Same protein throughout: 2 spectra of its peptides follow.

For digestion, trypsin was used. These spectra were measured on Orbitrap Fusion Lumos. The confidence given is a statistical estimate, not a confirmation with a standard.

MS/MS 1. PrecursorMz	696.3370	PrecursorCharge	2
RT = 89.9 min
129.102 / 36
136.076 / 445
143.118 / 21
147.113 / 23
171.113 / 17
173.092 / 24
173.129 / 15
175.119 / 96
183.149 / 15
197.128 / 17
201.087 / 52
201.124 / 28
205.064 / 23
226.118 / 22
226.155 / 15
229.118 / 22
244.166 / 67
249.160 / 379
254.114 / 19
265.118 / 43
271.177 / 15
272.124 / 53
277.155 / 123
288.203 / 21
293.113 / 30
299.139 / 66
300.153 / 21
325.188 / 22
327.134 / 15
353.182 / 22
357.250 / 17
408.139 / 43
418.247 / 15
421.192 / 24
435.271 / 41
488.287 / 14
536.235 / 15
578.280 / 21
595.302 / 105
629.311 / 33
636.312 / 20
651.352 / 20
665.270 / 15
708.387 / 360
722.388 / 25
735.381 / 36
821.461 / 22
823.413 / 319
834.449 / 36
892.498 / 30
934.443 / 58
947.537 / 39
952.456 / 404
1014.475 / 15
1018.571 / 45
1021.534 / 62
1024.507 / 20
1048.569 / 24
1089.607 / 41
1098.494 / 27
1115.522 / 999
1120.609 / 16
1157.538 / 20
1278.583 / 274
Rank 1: IYYEDLC(+57.02)FIR
Posterior probability: 0.99
Marked peaks:
129.102 / 36 [unknown]
136.076 / 445 [immonium Y]
143.118 / 21 [unknown]
147.113 / 23 [unknown]
171.113 / 17 [unknown]
173.092 / 24 [unknown]
173.129 / 15 [unknown]
175.119 / 96 [y1]
183.149 / 15 [unknown]
197.128 / 17 [unknown]
201.087 / 52 [unknown]
201.124 / 28 [int DL-CO]
205.064 / 23 [unknown]
226.118 / 22 [unknown]
226.155 / 15 [unknown]
229.118 / 22 [int DL]
244.166 / 67 [unknown]
249.160 / 379 [a2]
254.114 / 19 [unknown]
265.118 / 43 [int YE-CO]
271.177 / 15 [y2-NH3]
272.124 / 53 [unknown]
277.155 / 123 [b2]
288.203 / 21 [y2]
293.113 / 30 [int YE]
299.139 / 66 [int YY-CO]
300.153 / 21 [unknown]
325.188 / 22 [unknown]
327.134 / 15 [int YY]
353.182 / 22 [unknown]
357.250 / 17 [unknown]
408.139 / 43 [int YED]
418.247 / 15 [y3-NH3]
421.192 / 24 [int LC(+57.02)F]
435.271 / 41 [y3]
488.287 / 14 [unknown]
536.235 / 15 [unknown]
578.280 / 21 [y4-NH3]
595.302 / 105 [y4]
629.311 / 33 [unknown]
636.312 / 20 [unknown]
651.352 / 20 [unknown]
665.270 / 15 [unknown]
708.387 / 360 [y5]
722.388 / 25 [unknown]
735.381 / 36 [unknown]
821.461 / 22 [unknown]
823.413 / 319 [y6]
834.449 / 36 [unknown]
892.498 / 30 [unknown]
934.443 / 58 [y7-H2O]
947.537 / 39 [unknown]
952.456 / 404 [y7]
1014.475 / 15 [unknown]
1018.571 / 45 [unknown]
1021.534 / 62 [unknown]
1024.507 / 20 [unknown]
1048.569 / 24 [unknown]
1089.607 / 41 [unknown]
1098.494 / 27 [y8-NH3]
1115.522 / 999 [y8]
1120.609 / 16 [unknown]
1157.538 / 20 [unknown]
1278.583 / 274 [y9]
Probable co-eluting peptide: EAAVEAVAYMLPK, 2+, precursor 696.37. Ions: y1 147.113, b2 201.087, y2 244.166, b3 272.124, y3 357.250, y4 488.287, y5 651.352, y6 722.388, y7 821.461, y8 892.498, y9 1021.534, y10 1120.609

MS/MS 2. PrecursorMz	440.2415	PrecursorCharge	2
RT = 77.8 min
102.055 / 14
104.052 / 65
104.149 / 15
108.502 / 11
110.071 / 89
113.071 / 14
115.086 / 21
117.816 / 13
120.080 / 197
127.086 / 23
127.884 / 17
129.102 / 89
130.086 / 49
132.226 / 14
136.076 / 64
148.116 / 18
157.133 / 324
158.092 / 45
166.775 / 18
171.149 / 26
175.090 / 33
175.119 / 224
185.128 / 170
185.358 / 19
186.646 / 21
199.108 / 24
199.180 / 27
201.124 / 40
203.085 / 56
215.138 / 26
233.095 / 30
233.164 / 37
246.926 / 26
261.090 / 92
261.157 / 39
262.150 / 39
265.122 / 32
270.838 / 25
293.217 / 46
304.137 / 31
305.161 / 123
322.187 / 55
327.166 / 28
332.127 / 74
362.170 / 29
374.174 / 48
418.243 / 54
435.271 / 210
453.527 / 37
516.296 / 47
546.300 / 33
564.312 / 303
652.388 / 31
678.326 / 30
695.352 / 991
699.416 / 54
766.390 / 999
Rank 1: IAMELFR
Posterior probability: 0.99
Marked peaks:
102.055 / 14 [immonium E]
104.052 / 65 [immonium M]
104.149 / 15 [unknown]
108.502 / 11 [unknown]
110.071 / 89 [unknown]
113.071 / 14 [unknown]
115.086 / 21 [unknown]
117.816 / 13 [unknown]
120.080 / 197 [immonium F]
127.086 / 23 [unknown]
127.884 / 17 [unknown]
129.102 / 89 [unknown]
130.086 / 49 [unknown]
132.226 / 14 [unknown]
136.076 / 64 [unknown]
148.116 / 18 [unknown]
157.133 / 324 [a2]
158.092 / 45 [y1-NH3]
166.775 / 18 [unknown]
171.149 / 26 [unknown]
175.090 / 33 [int AM-CO]
175.119 / 224 [y1]
185.128 / 170 [b2]
185.358 / 19 [unknown]
186.646 / 21 [unknown]
199.108 / 24 [unknown]
199.180 / 27 [unknown]
201.124 / 40 [unknown]
203.085 / 56 [int AM]
215.138 / 26 [unknown]
233.095 / 30 [int ME-CO]
233.164 / 37 [int LF-CO]
246.926 / 26 [unknown]
261.090 / 92 [int ME]
261.157 / 39 [int LF]
262.150 / 39 [unknown]
265.122 / 32 [unknown]
270.838 / 25 [unknown]
293.217 / 46 [unknown]
304.137 / 31 [unknown]
305.161 / 123 [y2-NH3]
322.187 / 55 [y2]
327.166 / 28 [unknown]
332.127 / 74 [int AME]
362.170 / 29 [unknown]
374.174 / 48 [int MEL]
418.243 / 54 [y3-NH3]
435.271 / 210 [y3]
453.527 / 37 [unknown]
516.296 / 47 [unknown]
546.300 / 33 [y4-H2O]
564.312 / 303 [y4]
652.388 / 31 [unknown]
678.326 / 30 [y5-NH3]
695.352 / 991 [y5]
699.416 / 54 [unknown]
766.390 / 999 [y6]

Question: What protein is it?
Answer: Peptidase M13 N-terminal domain-containing protein (g.31834, A0A1B6GFT8, Cuerna arida).

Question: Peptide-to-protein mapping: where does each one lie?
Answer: IYYEDLCFIR (452-461), IAMELFR (540-546).

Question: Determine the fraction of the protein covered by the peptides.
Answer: They account for 17 of the protein's 713 residues (2%).